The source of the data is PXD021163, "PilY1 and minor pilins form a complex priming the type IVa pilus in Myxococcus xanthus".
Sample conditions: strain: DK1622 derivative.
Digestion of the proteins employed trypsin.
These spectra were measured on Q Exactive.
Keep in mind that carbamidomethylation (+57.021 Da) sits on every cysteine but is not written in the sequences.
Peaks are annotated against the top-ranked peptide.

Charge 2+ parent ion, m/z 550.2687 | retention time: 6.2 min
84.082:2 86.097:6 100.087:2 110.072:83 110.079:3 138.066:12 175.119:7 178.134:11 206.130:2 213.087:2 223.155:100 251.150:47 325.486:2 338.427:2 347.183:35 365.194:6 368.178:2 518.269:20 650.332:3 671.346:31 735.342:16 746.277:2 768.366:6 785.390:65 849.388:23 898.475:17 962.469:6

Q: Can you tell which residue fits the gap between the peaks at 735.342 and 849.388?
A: The gap equals 114.046 and corresponds to asparagine (N), which has a residue mass of 114.043.

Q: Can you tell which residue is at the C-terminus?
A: Arginine (R)

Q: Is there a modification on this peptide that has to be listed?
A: The answer is yes: oxidation on M8.

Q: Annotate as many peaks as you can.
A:
imm L/I 86.097
imm H 110.072
y(1) 175.119
a(2) 223.155
b(2) 251.150
b(3)-H2O 347.183
b(3) 365.194
y(6)++ 368.178
p-CH4SO++ 518.269
y(6)-CH4SO 671.346
y(6) 735.342
y(7)-CH4SO 785.390
y(7) 849.388
y(8)-CH4SO 898.475
y(8) 962.469

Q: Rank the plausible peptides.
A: HINPQTSM[+15.9949]R
Match confidence: 99%

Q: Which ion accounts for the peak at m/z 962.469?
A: m/z 962.469 is y(8): the last 8 residues (INPQTSMR), charge 1+.

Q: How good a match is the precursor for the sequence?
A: theoretical_mz=550.2693; error=-1.1 ppm.

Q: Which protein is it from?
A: adenosine deaminase (add, Q1DC52), residues 145 to 153.